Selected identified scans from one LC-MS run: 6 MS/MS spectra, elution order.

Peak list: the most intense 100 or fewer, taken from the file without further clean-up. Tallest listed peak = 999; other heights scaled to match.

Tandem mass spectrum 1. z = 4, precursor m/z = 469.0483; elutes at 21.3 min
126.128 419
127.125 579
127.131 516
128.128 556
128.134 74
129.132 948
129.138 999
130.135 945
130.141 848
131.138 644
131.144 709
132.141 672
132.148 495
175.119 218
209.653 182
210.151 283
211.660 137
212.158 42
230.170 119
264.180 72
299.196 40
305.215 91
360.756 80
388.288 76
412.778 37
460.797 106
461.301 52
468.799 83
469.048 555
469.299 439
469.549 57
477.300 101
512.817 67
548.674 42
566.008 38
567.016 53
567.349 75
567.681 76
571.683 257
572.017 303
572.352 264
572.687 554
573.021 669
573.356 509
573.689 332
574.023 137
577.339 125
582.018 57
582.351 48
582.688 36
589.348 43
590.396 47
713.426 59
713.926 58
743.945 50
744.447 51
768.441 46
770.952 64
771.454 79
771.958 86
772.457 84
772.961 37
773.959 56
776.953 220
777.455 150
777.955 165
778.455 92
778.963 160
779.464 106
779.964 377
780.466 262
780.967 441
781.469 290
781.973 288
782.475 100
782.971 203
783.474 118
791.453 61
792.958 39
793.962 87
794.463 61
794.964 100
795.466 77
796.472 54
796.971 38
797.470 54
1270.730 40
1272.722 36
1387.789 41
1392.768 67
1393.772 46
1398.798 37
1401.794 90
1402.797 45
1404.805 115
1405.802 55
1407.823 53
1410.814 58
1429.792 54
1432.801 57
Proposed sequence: [+304.2071]-SK[+304.2071]EAEIK[+304.2071]R (0.90)
Labelled peaks: tag reporter = 129.138, tag reporter = 129.132, tag reporter = 130.135, tag reporter = 130.141, tag reporter = 131.144, tag reporter = 132.141, tag reporter = 131.138, tag reporter = 127.125, tag reporter = 128.128, prec(4+) = 469.048, tag reporter = 127.131, tag reporter = 132.148, prec(4+) isotope = 469.299, tag reporter = 126.128, y1 = 175.119, b5(2+) = 577.339, y5(2+) = 460.797, b3(2+) = 477.300, intact tag = 305.215, y3(2+) = 360.756, tag reporter = 128.134, b4(2+) = 512.817, prec(4+) 2nd isotope = 469.549, y5(2+) isotope = 461.301, y2-NH3 = 590.396, b2(2+) = 412.778

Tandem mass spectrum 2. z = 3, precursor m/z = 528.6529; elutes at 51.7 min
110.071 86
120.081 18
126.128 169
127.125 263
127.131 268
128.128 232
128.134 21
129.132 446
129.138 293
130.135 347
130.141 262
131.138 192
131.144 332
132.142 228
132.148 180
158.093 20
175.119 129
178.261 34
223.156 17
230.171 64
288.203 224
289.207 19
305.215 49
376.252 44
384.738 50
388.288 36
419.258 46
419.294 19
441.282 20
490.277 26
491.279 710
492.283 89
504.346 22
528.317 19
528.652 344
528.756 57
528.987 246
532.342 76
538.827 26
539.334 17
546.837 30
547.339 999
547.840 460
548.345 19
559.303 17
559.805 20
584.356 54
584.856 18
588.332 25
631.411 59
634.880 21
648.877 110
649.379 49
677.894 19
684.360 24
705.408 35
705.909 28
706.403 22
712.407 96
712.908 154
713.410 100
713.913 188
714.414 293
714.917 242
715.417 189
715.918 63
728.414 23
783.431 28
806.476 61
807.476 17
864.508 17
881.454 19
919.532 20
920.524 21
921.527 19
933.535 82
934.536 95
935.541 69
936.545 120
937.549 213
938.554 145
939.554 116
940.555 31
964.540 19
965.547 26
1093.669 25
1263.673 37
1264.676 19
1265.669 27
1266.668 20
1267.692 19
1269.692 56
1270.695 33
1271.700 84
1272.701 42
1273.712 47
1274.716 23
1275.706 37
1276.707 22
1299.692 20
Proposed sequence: [+304.2071]-ADPFK[+304.2071]ELR (0.99)
Labelled peaks: y6(2+) = 547.339, b2 = 491.279, y6(2+) isotope = 547.840, tag reporter = 129.132, tag reporter = 130.135, prec(3+) = 528.652, tag reporter = 131.144, tag reporter = 129.138, tag reporter = 127.131, tag reporter = 127.125, tag reporter = 130.141, prec(3+) isotope = 528.987, tag reporter = 128.128, tag reporter = 132.142, y2 = 288.203, tag reporter = 131.138, tag reporter = 132.148, tag reporter = 126.128, y1 = 175.119, b6(2+) = 648.877, b2 isotope = 492.283, int. PFK[+304.2071]E = 806.476, b5(2+) = 584.356, b6(2+) isotope = 649.379, intact tag = 305.215, b1 = 376.252, y6-NH3(2+) = 538.827, y6 = 1093.669, b3 = 588.332, tag reporter = 128.134, y1-NH3 = 158.093, y6(2+) 2nd isotope = 548.345, y2 isotope = 289.207, b5(2+) isotope = 584.856, Imm-F = 120.081, int. PFK[+304.2071]E isotope = 807.476, y6-NH3(2+) isotope = 539.334

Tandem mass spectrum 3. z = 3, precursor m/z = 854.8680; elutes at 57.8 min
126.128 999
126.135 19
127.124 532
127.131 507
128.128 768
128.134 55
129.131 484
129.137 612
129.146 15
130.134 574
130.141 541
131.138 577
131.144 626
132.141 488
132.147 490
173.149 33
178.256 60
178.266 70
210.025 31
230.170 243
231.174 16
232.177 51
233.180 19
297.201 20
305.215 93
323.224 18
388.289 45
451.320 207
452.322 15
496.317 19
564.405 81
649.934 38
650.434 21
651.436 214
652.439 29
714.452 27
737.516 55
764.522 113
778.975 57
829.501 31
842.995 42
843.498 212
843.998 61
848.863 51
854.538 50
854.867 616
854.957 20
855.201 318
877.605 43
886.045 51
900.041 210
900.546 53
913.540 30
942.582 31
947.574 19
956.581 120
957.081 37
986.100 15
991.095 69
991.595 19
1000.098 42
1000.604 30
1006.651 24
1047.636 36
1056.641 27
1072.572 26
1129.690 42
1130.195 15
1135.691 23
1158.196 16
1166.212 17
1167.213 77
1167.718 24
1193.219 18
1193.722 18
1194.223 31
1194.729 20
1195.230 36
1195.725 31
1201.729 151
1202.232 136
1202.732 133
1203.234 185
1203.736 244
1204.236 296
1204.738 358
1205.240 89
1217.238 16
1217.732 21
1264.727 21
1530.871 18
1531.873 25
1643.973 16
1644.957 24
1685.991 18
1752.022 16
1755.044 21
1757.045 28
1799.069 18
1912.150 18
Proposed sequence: [+304.2071]-K[+304.2071]K[+304.2071]EEEELISLK[+304.2071] (0.99)
Labelled peaks: tag reporter = 126.128, tag reporter = 128.128, tag reporter = 131.144, prec(3+) = 854.867, tag reporter = 129.137, tag reporter = 131.138, tag reporter = 130.134, tag reporter = 130.141, tag reporter = 127.124, tag reporter = 127.131, tag reporter = 132.147, tag reporter = 132.141, tag reporter = 129.131, prec(3+) isotope = 855.201, y3 = 651.436, b6(2+) = 843.498, b7(2+) = 900.041, y1 = 451.320, b8(2+) = 956.581, y4 = 764.522, intact tag = 305.215, y2 = 564.405, b9-H2O(2+) = 991.095, b6(2+) isotope = 843.998, b5(2+) = 778.975, b1 = 737.516, tag reporter = 128.134, b7(2+) isotope = 900.546, prec-H2O(3+) = 848.863, y5 = 877.605, b9(2+) = 1000.098, b3(2+) = 649.934, b8(2+) isotope = 957.081, b10-H2O(2+) = 1047.636, b9(2+) isotope = 1000.604, y10(2+) = 913.540, y3 isotope = 652.439, b10(2+) = 1056.641, b4(2+) = 714.452, y6 = 1006.651, y7 = 1135.691, y8 = 1264.727, b3(2+) isotope = 650.434, b9-H2O(2+) isotope = 991.595, b8-H2O(2+) = 947.574, tag reporter = 126.135, b6 = 1685.991, b7 = 1799.069, b8 = 1912.150, y1 isotope = 452.322, tag reporter = 129.146

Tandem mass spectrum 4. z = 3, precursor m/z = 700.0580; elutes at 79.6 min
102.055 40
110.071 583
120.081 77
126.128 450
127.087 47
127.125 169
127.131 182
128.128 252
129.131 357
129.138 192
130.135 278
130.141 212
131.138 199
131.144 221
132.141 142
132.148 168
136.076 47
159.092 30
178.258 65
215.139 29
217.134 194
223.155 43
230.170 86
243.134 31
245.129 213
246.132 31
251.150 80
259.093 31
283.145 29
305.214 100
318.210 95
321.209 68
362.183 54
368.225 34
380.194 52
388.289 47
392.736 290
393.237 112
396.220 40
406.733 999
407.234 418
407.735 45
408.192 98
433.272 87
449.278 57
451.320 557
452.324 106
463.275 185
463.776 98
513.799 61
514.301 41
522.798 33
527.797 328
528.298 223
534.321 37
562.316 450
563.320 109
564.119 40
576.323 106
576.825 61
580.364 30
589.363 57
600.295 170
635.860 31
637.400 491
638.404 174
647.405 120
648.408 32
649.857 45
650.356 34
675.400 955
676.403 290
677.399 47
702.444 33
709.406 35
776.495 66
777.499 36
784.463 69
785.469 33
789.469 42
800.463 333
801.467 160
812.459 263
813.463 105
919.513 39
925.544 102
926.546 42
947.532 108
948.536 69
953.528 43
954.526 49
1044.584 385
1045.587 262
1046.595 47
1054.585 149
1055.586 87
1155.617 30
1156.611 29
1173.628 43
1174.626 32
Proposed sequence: [+304.2071]-QELHLEPFYWK[+304.2071] (0.99)
Labelled peaks: b4(2+) = 406.733, b3 = 675.400, Imm-H = 110.071, y1 = 451.320, y2 = 637.400, tag reporter = 126.128, b2 = 562.316, b4(2+) isotope = 407.234, y5 = 1044.584, tag reporter = 129.131, y3 = 800.463, b6(2+) = 527.797, b3 isotope = 676.403, tag reporter = 130.135, b4 = 812.459, y5 isotope = 1045.587, tag reporter = 128.128, b6(2+) isotope = 528.298, tag reporter = 131.144, int. PF = 245.129, tag reporter = 130.141, tag reporter = 131.138, int. PF-CO = 217.134, tag reporter = 129.138, b5(2+) = 463.275, tag reporter = 127.131, y2 isotope = 638.404, tag reporter = 127.125, tag reporter = 132.148, y3 isotope = 801.467, b6 = 1054.585, tag reporter = 132.141, a3 = 647.405, b2 isotope = 563.320, y4 = 947.532, y1 isotope = 452.324, b7(2+) = 576.323, b4 isotope = 813.463, b5 = 925.544, intact tag = 305.214, int. PFY = 408.192, b5(2+) isotope = 463.776, b6 isotope = 1055.586, b1 = 433.272, int. LH = 251.150, Imm-F = 120.081, a4 = 784.463, y4 isotope = 948.536, b7(2+) isotope = 576.825, int. ELH-H2O = 362.183, int. ELH = 380.194, y5 2nd isotope = 1046.595, Imm-Y = 136.076, b4(2+) 2nd isotope = 407.735, b8(2+) = 649.857, int. LH-CO = 223.155, y6 = 1173.628, b5 isotope = 926.546, Imm-E = 102.055, a2 = 534.321, b8(2+) isotope = 650.356, y5(2+) = 522.798, a4 isotope = 785.469, a3 isotope = 648.408, y6 isotope = 1174.626, int. PF isotope = 246.132, int. EL = 243.134, Imm-W = 159.092, y6-H2O = 1155.617, y6-H2O isotope = 1156.611, int. EL-CO = 215.139

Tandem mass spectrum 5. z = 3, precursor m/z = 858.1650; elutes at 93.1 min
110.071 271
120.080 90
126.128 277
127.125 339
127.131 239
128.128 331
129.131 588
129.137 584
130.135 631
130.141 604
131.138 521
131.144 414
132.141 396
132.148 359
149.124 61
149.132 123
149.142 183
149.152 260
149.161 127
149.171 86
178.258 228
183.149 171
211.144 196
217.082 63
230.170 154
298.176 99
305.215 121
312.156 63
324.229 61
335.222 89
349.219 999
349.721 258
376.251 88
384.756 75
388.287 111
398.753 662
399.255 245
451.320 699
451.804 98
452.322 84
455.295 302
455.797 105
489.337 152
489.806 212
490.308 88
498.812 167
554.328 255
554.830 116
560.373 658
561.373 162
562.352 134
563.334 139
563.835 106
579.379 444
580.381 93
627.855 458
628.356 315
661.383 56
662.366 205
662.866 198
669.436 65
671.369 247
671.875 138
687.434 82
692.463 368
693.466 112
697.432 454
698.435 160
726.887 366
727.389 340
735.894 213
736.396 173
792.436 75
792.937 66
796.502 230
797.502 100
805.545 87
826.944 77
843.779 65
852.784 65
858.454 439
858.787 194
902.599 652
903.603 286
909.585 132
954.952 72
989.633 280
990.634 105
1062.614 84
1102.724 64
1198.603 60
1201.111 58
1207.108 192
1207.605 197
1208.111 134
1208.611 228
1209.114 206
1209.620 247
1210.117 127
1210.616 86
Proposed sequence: [+304.2071]-ALAHVLSEESELSPLLQK[+304.2071] (0.99)
Labelled peaks: b4(2+) = 349.219, y1 = 451.320, b5(2+) = 398.753, b3 = 560.373, y5 = 902.599, tag reporter = 130.135, tag reporter = 130.141, tag reporter = 129.131, tag reporter = 129.137, tag reporter = 131.138, b9(2+) = 627.855, b4 = 697.432, y2 = 579.379, tag reporter = 131.144, tag reporter = 132.141, y3 = 692.463, b11-H2O(2+) = 726.887, tag reporter = 132.148, b11-H2O(2+) isotope = 727.389, tag reporter = 127.125, tag reporter = 128.128, b9(2+) isotope = 628.356, b6(2+) = 455.295, y5 isotope = 903.603, y6 = 989.633, tag reporter = 126.128, Imm-H = 110.071, b4(2+) isotope = 349.721, b8-H2O(2+) = 554.328, b10(2+) = 671.369, b5(2+) isotope = 399.255, tag reporter = 127.131, b5 = 796.502, b11(2+) = 735.894, b7-H2O(2+) = 489.806, b10-H2O(2+) = 662.366, b10-H2O(2+) isotope = 662.866, int. PL = 211.144, b11(2+) isotope = 736.396, int. PL-CO = 183.149, b7(2+) = 498.812, y2-H2O = 561.373, b4 isotope = 698.435, b2 = 489.337, b8(2+) = 563.334, b10(2+) isotope = 671.875, y2-NH3 = 562.352, b6 = 909.585, intact tag = 305.215, b8-H2O(2+) isotope = 554.830, y3 isotope = 693.466, b8(2+) isotope = 563.835, y6 isotope = 990.634, b6(2+) isotope = 455.797, b5 isotope = 797.502, int. LSP = 298.176, y5(2+) = 451.804, y2 isotope = 580.381, b1 = 376.251, b7-H2O(2+) isotope = 490.308, y4 = 805.545, y1 isotope = 452.322, b13-H2O(2+) = 826.944, b12(2+) = 792.436, b12(2+) isotope = 792.937, a4 = 669.436, y7 = 1102.724, int. SE = 217.082, int. PLL = 324.229

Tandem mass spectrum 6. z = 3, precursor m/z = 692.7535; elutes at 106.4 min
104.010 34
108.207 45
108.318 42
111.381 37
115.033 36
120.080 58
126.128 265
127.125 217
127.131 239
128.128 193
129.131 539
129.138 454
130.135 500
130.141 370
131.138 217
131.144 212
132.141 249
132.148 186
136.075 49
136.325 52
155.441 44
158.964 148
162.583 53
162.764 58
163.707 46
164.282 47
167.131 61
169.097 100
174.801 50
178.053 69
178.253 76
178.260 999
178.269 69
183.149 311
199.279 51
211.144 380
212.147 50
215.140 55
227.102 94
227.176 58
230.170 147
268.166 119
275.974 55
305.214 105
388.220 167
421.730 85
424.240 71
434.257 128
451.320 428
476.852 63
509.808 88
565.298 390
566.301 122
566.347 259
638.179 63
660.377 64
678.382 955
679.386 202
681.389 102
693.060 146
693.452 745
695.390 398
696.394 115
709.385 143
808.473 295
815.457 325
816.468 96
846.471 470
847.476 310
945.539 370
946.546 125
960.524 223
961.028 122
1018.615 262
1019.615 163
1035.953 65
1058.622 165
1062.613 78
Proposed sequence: [+304.2071]-EMIPAVLPLIEDK[+304.2071] (0.90)
Labelled peaks: b3 = 678.382, tag reporter = 129.131, tag reporter = 130.135, b5 = 846.471, tag reporter = 129.138, y1 = 451.320, y3 = 695.390, b2 = 565.298, int. IP = 211.144, tag reporter = 130.141, b6 = 945.539, int. IP-CO = 183.149, b5 isotope = 847.476, y4 = 808.473, tag reporter = 126.128, y6 = 1018.615, y2 = 566.347, tag reporter = 132.141, tag reporter = 127.131, tag reporter = 131.138, tag reporter = 127.125, tag reporter = 131.144, b3 isotope = 679.386, tag reporter = 128.128, tag reporter = 132.148, b7 = 1058.622, y6 isotope = 1019.615, b1 = 434.257, b6 isotope = 946.546, b2 isotope = 566.301, int. PAV = 268.166, y3 isotope = 696.394, intact tag = 305.214, int. PA = 169.097, y6(2+) = 509.808, b3-H2O = 660.377, int. LI = 227.176, int. IP isotope = 212.147

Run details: Source organism: Mus musculus. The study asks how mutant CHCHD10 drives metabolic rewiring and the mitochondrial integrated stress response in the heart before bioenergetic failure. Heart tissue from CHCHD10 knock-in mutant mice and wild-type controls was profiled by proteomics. Experimental condition: material: heart. The digesting enzyme was trypsin. The instrument in this experiment was Orbitrap Fusion Lumos; ions were fragmented by HCD.